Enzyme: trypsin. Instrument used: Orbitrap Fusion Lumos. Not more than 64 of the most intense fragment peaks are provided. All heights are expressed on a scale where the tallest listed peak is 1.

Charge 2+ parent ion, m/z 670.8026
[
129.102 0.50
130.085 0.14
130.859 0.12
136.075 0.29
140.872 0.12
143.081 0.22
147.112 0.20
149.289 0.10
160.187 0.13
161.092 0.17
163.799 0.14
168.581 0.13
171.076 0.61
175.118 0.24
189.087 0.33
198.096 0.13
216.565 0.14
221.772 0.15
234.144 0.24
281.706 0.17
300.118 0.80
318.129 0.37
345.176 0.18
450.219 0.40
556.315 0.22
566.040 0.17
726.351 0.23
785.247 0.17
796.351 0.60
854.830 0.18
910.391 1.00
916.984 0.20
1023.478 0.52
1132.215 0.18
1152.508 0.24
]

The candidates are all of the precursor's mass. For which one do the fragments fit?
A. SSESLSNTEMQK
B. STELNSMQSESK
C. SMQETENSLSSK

Option B: STELNSMQSESK. Matched b and y ions stand at 1 for A, 9 for B and 2 for C.

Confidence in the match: 0.99
Fragment assignments: y1-H2O at 129.10, y1-NH3 at 130.09, y1 at 147.11, a2 at 161.09, b2-H2O at 171.08, b2 at 189.09, y2 at 234.14, b3-H2O at 300.12, b3 at 318.13, y3-H2O at 345.18, y4 at 450.22, y7 at 796.35, y8 at 910.39, y9 at 1023.48, y10 at 1152.51